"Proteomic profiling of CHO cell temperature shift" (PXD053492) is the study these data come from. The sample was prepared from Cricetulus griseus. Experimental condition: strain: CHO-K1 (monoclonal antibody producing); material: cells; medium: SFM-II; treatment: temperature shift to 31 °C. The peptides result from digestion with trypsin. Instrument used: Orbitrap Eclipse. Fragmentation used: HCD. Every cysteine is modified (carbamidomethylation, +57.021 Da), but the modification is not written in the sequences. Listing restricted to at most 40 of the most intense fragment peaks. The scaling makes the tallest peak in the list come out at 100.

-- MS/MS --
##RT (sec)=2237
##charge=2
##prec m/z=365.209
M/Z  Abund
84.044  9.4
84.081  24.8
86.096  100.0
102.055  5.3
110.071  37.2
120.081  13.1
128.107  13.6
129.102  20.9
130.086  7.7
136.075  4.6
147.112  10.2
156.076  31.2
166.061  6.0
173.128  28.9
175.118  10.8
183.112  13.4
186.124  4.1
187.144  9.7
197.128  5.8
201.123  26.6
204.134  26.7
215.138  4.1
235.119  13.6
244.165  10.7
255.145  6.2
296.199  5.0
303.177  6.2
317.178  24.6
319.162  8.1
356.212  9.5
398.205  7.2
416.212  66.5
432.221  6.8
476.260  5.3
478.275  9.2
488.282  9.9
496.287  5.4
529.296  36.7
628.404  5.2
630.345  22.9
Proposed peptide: VTLPDGK
Estimated confidence: very high
Other candidates: none
Mods: none; Monoisotopic mass: 728.4069 Da; Matched intensity: 64%; Species: Cricetulus griseus; Measured neutral mass: 728.403 Da
Assignments:
84.081  immonium K-17
86.096  immonium L/I
129.102  y1-18
130.086  y1-17
147.112  y1
173.128  a2
183.112  b2-18
186.124  y2-18
187.144  int. TL-28
197.128  int. TL-18
201.123  b2
204.134  y2
215.138  int. TL
296.199  b3-18
319.162  y3
398.205  y4-18
416.212  y4
529.296  y5
630.345  y6